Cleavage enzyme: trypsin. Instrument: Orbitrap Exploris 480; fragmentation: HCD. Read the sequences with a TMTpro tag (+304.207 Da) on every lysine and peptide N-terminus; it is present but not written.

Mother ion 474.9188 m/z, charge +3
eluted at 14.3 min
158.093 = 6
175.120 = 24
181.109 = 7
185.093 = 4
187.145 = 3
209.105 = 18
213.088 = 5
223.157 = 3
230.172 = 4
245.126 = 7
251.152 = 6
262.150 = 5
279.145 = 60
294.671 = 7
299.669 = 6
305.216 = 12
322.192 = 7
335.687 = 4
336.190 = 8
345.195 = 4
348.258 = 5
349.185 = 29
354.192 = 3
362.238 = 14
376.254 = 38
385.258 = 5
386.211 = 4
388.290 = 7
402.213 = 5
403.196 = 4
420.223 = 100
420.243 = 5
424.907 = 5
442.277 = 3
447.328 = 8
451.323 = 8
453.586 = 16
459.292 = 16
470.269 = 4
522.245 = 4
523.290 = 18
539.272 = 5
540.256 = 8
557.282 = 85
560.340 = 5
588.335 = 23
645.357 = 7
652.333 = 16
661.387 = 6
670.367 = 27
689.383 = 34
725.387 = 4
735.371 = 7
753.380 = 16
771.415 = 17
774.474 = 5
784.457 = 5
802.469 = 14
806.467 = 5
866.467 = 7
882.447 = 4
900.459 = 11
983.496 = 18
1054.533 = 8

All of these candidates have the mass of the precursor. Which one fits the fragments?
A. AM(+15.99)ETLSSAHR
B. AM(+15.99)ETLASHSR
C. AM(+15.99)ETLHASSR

C, AM(+15.99)ETLHASSR.

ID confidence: near certain
Fragment ions: 175.120 -> y_1, 262.150 -> y_2, 349.185 -> y_3, 420.223 -> y_4, 557.282 -> y_5, 279.145 -> y_5++, 670.367 -> y_6, 335.687 -> y_6++, 771.415 -> y_7, 386.211 -> y_7++, 900.459 -> y_8, 376.254 -> b_1, 523.290 -> b_2, 652.333 -> b_3, 753.380 -> b_4, 866.467 -> b_5, 158.093 -> y_1-NH3, 245.126 -> y_2-NH3, 402.213 -> y_4-H2O, 403.196 -> y_4-NH3, 539.272 -> y_5-H2O, 540.256 -> y_5-NH3, 882.447 -> y_8-H2O, 983.496 -> y_9-CH4SO, 459.292 -> b_2-CH4SO, 588.335 -> b_3-CH4SO, 689.383 -> b_4-CH4SO, 735.371 -> b_4-H2O, 802.469 -> b_5-CH4SO, 348.258 -> a_1, 725.387 -> a_4, 453.586 -> precursor-CH4SO+++, 181.109 -> int(HA-CO), 209.105 -> int(HA), 223.157 -> int(LH-CO), 251.152 -> int(LH), 322.192 -> int(LHA), 305.216 -> whole tag